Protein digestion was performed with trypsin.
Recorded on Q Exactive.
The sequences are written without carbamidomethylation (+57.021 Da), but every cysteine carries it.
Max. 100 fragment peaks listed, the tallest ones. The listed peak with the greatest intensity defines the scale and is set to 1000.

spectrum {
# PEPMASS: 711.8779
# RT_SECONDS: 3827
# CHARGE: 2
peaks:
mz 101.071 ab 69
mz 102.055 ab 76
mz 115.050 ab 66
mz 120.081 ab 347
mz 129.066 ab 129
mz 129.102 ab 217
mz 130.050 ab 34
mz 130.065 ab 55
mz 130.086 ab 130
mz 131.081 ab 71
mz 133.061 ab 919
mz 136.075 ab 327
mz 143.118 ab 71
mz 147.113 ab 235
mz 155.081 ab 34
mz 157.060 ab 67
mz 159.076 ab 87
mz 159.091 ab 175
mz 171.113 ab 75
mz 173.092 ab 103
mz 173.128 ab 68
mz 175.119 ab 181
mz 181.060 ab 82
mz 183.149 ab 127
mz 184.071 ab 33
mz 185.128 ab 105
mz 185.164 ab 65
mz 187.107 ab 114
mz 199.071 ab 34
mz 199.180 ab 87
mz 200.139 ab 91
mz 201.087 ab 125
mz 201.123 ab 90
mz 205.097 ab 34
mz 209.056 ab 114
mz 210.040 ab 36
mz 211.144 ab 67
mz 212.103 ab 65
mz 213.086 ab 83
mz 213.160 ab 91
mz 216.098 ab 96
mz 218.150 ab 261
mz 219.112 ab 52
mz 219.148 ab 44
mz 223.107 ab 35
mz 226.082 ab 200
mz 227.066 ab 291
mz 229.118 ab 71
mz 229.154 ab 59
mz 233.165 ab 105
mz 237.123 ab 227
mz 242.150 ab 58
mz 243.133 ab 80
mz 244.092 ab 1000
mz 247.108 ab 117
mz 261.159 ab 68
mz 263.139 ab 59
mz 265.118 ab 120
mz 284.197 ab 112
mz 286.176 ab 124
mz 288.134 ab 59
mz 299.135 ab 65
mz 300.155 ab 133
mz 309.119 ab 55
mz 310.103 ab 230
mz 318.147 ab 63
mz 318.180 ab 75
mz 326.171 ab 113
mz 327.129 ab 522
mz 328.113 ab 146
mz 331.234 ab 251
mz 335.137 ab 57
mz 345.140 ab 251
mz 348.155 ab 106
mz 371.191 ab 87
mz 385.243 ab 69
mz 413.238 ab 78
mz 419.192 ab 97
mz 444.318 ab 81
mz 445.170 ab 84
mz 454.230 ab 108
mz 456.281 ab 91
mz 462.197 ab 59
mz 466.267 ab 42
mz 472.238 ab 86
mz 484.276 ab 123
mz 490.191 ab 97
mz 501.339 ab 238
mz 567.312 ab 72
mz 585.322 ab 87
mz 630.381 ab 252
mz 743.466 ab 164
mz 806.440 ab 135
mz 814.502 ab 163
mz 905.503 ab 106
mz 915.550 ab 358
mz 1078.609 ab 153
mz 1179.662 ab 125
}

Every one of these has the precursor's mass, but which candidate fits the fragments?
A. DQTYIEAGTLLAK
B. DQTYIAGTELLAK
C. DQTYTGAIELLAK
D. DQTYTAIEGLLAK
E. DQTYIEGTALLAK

Option D.

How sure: 99%
Fragment matches:
147.113,y1
218.150,y2
331.234,y3
444.318,y4
501.339,y5
630.381,y6
743.466,y7
814.502,y8
915.550,y9
1078.609,y10
1179.662,y11
244.092,b2
345.140,b3
129.102,y1-H2O
130.086,y1-NH3
200.139,y2-H2O
201.123,y2-NH3
226.082,b2-H2O
227.066,b2-NH3
327.129,b3-H2O
328.113,b3-NH3
490.191,b4-H2O
216.098,a2
143.118,int. GL-CO
155.081,int. TA-H2O
171.113,int. GL
173.092,int. TA
185.128,int. AI
237.123,int. TY-CO
243.133,int. IE
247.108,int. TY-H2O
265.118,int. TY
284.197,int. GLL
286.176,int. TAI
300.155,int. IEG
371.191,int. AIEG
413.238,int. IEGL
101.071,imm(Q)
102.055,imm(E)
136.075,imm(Y)